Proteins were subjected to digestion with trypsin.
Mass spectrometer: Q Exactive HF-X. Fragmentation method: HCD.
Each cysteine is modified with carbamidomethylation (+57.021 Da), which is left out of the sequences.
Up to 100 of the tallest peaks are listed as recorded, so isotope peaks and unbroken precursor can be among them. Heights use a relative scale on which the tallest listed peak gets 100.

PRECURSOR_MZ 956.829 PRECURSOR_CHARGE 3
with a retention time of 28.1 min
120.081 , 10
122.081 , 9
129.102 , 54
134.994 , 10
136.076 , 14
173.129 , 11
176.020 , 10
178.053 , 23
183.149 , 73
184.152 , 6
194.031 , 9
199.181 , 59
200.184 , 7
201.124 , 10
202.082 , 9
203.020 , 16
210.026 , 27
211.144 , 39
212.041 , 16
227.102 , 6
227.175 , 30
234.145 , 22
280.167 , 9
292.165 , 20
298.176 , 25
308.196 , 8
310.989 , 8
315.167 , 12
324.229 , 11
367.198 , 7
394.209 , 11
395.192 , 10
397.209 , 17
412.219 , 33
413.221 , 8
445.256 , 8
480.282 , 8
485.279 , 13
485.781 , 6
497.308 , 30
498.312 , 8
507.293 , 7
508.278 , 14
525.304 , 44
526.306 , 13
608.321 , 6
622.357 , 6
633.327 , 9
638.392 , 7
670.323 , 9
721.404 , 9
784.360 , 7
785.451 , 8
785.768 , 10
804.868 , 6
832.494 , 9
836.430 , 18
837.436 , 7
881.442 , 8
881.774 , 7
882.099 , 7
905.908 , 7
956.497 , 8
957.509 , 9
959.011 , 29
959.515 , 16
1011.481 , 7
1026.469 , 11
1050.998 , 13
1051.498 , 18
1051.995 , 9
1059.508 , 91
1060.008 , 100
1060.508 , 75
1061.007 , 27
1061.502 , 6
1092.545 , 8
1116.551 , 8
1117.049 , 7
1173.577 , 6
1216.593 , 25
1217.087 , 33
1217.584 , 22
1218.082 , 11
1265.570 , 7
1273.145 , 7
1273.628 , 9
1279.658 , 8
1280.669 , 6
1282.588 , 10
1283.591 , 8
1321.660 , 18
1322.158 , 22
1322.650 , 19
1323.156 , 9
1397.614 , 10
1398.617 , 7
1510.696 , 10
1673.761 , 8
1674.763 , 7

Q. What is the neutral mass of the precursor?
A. A neutral mass of 2867.465 Da follows from (m/z − 1.00728) × 3.

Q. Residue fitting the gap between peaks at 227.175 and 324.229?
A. Between the peaks lies a gap of 97.054, matching proline (P), for which the residue mass is 97.053.

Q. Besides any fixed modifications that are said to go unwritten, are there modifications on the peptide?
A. Modifications to report: none.

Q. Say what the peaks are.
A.
234.145  y2
397.209  y3
670.323  y5
784.360  y6
1026.469  y8
1282.588  y10
1397.614  y11
1510.696  y12
1673.761  y13
905.908  y14++
1059.508  y17++
1216.593  y20++
1273.145  y21++
1321.660  y22++
881.442  y22+++
227.175  b2
324.229  b3
638.392  b6
1265.570  y10-NH3
1050.998  y17-NH3++
199.181  a2
280.167  internal PLS-H2O
298.176  internal PLS
308.196  internal LPP
315.167  internal LSN
412.219  internal PLSN
445.256  internal PPLH
525.304  internal PLSNL
608.321  internal PPLHY
622.357  internal PLSNLP
721.404  internal PPLHYL
136.076  imm. Y
200.184  a2 isotope
413.221  internal PLSN isotope
526.306  internal PLSNL isotope
881.774  y22+++ isotope
1051.498  y17-NH3++ isotope
1051.995  y17-NH3++ 2nd isotope
1060.008  y17++ isotope
1060.508  y17++ 2nd isotope
1061.007  y17++ 3rd isotope
1217.087  y20++ isotope
1217.584  y20++ 2nd isotope
1218.082  y20++ 3rd isotope
1283.591  y10 isotope
1322.158  y22++ isotope
1322.650  y22++ 2nd isotope
1323.156  y22++ 3rd isotope
1398.617  y11 isotope
1674.763  y13 isotope

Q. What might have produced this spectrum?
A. ILPLSNLPPLHYLDQQNQNCLYKS (confidence 0.99)